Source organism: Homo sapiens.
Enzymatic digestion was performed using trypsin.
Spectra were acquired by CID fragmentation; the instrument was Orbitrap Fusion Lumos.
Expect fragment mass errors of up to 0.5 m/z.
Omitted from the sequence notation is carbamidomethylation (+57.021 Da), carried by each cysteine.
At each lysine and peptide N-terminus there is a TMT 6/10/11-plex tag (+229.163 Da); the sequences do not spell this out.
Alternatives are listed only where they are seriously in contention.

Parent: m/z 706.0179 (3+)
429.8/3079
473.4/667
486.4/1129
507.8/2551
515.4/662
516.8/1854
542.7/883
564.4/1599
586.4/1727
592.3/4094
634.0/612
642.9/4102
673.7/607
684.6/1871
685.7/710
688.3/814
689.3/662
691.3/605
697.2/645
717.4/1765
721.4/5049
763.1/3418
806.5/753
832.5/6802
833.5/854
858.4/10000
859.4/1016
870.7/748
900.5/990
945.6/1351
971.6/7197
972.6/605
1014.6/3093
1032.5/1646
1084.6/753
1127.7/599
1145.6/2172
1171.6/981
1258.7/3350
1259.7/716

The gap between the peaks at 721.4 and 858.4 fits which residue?
Subtraction gives 137.0, which matches the residue mass of histidine (H) (137.1).

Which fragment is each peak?
y7++ = 429.8, b7++ = 473.4, y8++ = 486.4, b8-H2O++ = 507.8, b3 = 515.4, b8++ = 516.8, y9++ = 542.7, b9-H2O++ = 564.4, y10++ = 586.4, y5 = 592.3, y11-H2O++ = 634.0, y11++ = 642.9, b5 = 717.4, y6 = 721.4, b12++ = 763.1, b13++ = 806.5, b6 = 832.5, b6 13C = 833.5, y7 = 858.4, y7 13C = 859.4, b14++ = 870.7, y16++ = 900.5, b7 = 945.6, b16++ or y8 = 971.6, b8-H2O = 1014.6, b8 = 1032.5, y9 = 1084.6, b9-H2O = 1127.7, b9 = 1145.6, y10 = 1171.6, b10 = 1258.7, b10 13C = 1259.7

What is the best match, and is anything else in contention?
SPTSDDISLLHESQSDR (99%)

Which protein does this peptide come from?
RING finger protein 11 (RNF11, Q9Y3C5), residues 7 to 23.